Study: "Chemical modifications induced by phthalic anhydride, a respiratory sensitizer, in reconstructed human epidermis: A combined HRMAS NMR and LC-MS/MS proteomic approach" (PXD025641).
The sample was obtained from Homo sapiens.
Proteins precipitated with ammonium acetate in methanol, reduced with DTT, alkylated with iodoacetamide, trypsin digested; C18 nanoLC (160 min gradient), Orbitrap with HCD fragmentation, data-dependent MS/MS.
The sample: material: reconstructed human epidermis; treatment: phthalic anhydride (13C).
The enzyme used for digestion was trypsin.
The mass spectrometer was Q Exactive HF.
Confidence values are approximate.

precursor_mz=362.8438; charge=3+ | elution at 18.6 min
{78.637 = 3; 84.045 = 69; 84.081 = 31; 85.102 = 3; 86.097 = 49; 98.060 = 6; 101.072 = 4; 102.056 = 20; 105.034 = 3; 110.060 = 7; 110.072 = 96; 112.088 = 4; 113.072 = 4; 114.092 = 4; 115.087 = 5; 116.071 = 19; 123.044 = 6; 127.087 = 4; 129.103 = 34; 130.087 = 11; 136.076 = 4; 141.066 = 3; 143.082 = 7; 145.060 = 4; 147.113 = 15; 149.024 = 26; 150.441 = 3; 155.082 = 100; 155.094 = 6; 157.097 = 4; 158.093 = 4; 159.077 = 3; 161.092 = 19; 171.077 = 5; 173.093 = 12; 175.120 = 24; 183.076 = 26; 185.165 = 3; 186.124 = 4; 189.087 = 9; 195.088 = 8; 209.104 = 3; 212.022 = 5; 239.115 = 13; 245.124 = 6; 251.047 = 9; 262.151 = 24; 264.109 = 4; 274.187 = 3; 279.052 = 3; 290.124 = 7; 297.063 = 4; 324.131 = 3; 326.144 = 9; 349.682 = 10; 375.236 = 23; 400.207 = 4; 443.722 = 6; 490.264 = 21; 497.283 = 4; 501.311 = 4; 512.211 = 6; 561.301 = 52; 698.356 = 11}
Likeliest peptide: EASTHADISR
Reliability: firm
Alternatives: none close
Calculated mass: 1085.5102 Da; Share of listed intensity explained: 59%; Cleavages seen: 8 of 9; From protein: Filaggrin (FLG, P20930); Species: Homo sapiens; Termini: one end was not made by the enzyme; Stretches of unproven order: E1-A2
Peak annotations:
110.072,imm(H)
84.045,imm(E-H2O)
561.301,y5
86.097,imm(L/I)
183.076,b2-H2O
262.151,y2
175.120,y1
375.236,y3
490.264,y4
102.056,a1
161.092,internal ST-CO
239.115,internal TH
173.093,a2
698.356,y6
349.682,y6++
326.144,internal STH
189.087,internal ST
443.722,y8++
245.124,y2-NH3
171.077,internal ST-H2O
112.088,imm(R-NH3)
158.093,y1-NH3
400.207,y7++
209.104,internal HA
159.077,internal AS
324.131,internal HAD
141.066,internal AS-H2O